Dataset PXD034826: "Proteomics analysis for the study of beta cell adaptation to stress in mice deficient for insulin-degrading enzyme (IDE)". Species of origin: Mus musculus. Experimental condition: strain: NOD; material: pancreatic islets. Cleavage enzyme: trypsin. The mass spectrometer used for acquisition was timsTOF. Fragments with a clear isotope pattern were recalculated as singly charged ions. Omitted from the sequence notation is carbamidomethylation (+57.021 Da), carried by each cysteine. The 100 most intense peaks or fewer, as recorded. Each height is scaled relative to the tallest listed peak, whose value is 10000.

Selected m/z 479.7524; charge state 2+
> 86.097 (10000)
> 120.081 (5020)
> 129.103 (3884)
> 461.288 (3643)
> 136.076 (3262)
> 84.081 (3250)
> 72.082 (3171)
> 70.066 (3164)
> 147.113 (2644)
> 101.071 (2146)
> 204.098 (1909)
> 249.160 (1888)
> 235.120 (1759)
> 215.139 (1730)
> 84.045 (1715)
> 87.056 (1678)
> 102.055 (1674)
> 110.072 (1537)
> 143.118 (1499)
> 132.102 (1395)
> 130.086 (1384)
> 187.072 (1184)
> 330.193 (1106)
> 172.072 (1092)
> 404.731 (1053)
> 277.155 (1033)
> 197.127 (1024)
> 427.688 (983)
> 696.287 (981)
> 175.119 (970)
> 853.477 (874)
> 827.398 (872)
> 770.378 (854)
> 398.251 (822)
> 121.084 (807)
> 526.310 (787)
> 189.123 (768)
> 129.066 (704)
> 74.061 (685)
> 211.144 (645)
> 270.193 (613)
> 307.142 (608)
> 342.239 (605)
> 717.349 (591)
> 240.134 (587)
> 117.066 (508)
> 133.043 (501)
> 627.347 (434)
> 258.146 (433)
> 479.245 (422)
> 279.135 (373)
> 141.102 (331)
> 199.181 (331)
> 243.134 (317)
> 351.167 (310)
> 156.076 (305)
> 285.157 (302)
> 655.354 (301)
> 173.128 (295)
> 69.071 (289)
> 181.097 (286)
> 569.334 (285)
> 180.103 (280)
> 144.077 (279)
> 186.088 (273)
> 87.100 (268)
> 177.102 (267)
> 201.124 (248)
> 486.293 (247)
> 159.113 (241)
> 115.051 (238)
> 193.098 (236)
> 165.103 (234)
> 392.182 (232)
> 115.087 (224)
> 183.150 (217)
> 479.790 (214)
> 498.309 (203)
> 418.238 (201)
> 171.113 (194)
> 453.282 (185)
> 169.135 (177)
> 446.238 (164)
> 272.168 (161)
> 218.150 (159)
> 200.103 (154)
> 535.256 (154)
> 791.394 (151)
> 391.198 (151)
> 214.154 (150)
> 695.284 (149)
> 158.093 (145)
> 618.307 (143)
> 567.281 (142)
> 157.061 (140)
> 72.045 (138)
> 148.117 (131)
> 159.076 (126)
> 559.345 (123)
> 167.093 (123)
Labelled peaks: E-H2O immonium (84.045), L/I immonium (86.097), L/I immonium+i (87.100), Q immonium (101.071), E immonium (102.055), y(1) (132.102), y(2)-H2O (171.113), y(2) (189.123), b(2) (270.193), b(3) (398.251), b(4) (526.310), b(5) (655.354), b(6) (770.378), b(7) (827.398)
Assignment: RLQQEDGI
Conf.: 0.75
Lower-ranked matches: none found